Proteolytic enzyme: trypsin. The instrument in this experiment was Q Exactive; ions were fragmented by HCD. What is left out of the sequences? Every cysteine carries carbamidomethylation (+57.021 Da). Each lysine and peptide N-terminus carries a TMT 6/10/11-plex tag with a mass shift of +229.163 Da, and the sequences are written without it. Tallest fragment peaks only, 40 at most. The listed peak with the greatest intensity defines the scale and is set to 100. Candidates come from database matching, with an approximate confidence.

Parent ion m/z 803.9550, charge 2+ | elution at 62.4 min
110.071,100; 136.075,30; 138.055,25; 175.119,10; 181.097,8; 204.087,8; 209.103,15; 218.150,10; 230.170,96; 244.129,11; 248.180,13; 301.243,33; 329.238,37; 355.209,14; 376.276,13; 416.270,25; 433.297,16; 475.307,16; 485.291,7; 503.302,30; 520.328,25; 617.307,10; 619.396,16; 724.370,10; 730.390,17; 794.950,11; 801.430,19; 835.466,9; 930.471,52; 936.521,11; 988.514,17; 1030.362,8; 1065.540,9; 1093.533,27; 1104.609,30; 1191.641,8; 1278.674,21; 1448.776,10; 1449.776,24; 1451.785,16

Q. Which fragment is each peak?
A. {"230.17": "tag ion", "244.13": "internal VSG", "301.24": "a(1)", "329.24": "b(1)", "376.28": "y(1)", "416.27": "b(2)", "433.30": "y(2)", "475.31": "a(3)", "485.29": "b(3)-H2O", "503.30": "b(3)", "520.33": "y(3)", "619.40": "y(4)", "794.95": "p-H2O++", "835.47": "y(6)", "936.52": "y(7)", "988.51": "b(8)", "1104.61": "y(9)", "1191.64": "y(10)", "1278.67": "y(11)"}

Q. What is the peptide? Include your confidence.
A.
1. VSSPATSEVSGK | 0.99